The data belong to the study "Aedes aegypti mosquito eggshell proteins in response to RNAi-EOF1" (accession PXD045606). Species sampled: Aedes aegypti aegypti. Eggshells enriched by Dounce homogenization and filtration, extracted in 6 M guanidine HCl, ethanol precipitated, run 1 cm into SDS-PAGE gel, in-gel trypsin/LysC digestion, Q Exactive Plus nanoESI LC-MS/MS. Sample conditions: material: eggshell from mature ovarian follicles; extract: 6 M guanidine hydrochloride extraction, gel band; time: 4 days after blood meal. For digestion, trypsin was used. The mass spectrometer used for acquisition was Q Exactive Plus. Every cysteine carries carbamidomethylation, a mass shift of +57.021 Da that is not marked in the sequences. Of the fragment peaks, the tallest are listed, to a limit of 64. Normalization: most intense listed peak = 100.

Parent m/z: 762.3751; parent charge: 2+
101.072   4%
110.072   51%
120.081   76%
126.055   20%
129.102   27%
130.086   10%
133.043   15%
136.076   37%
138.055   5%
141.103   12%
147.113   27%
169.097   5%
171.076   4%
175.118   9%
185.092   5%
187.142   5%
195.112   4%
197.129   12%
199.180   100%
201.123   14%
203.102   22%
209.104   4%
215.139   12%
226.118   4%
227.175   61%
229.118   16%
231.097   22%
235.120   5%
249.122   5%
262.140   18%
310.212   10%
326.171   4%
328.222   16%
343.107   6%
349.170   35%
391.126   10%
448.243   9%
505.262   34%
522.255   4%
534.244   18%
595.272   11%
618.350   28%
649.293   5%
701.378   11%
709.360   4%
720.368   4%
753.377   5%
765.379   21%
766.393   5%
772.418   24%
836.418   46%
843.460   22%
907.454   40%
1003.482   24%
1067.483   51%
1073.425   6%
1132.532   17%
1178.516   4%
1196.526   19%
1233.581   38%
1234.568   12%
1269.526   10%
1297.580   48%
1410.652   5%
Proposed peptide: ILTECAAM(ox)LGVSDK, probability 99%
Modified residues: oxidation on M8; Error: -1.0 ppm; Matched intensity: 71%; Protein: AAEL010874-PA (AaeL_AAEL010874, Q16RQ8); Position in protein: 147-160; Precursor neutral mass: 1522.736 Da
Interpreted peaks: 199.180 -> a2, 227.175 -> b2, 1067.483 -> y10, 1297.580 -> y12, 836.418 -> y8, 907.454 -> y9, 1233.581 -> y12-64, 349.170 -> y3, 505.262 -> y5, 618.350 -> y6, 147.113 -> y1, 129.102 -> y1-18, 772.418 -> y8-64, 1003.482 -> y10-64, 843.460 -> y9-64, 203.102 -> int TE-28, 231.097 -> int TE, 765.379 -> y7, 1196.526 -> y11, 262.140 -> y2, 534.244 -> y10^2+, 1132.532 -> y11-64, 328.222 -> b3, 133.043 -> Imm-C(cam), 215.139 -> int LT, 197.129 -> int LT-18, 701.378 -> y7-64, 391.126 -> int TEC, 310.212 -> b3-18, 130.086 -> y1-17, 448.243 -> y4, 649.293 -> y12^2+, 753.377 -> p-18^2+, 187.142 -> int LT-28, 1410.652 -> y13, 1178.516 -> y11-18